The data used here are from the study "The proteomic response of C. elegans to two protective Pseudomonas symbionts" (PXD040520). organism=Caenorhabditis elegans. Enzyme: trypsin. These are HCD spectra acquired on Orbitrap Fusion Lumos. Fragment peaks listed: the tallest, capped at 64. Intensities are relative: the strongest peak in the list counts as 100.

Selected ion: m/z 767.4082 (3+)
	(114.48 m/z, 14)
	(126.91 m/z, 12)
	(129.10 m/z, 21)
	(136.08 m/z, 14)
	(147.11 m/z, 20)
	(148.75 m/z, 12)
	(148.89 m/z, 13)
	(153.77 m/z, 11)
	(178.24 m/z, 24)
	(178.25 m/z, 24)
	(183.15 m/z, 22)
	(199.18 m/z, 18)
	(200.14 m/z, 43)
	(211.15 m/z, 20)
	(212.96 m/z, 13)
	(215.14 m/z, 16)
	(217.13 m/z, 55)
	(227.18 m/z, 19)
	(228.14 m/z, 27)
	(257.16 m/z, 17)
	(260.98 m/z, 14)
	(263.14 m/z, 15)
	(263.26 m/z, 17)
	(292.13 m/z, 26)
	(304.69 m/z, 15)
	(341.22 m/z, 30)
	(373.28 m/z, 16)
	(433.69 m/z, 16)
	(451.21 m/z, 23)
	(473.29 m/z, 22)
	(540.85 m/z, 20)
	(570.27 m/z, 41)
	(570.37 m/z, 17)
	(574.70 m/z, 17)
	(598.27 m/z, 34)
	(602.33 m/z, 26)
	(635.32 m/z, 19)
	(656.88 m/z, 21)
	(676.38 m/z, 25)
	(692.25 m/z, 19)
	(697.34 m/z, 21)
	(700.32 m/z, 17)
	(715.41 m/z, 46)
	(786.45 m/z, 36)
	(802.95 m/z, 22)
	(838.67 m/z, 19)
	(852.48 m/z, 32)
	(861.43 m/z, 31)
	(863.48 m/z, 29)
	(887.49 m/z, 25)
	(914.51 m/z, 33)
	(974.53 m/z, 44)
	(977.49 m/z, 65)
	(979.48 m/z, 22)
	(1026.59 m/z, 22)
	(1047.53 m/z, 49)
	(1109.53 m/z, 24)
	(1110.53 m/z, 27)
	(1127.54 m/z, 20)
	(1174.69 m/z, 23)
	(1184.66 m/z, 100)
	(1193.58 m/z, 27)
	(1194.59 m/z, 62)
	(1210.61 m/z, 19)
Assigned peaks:
136.08 → imm(Y)
451.21 → b4
473.29 → y4
598.27 → b5
602.33 → y5
656.88 → y12++
697.34 → b6
715.41 → y6
786.45 → y7
887.49 → y8
974.53 → y9
1184.66 → y11
Top hit: C[+39.9949]PLPFVYQKPISTAIENALR 70%; other 30%
Precursor neutral mass: 2299.203 Da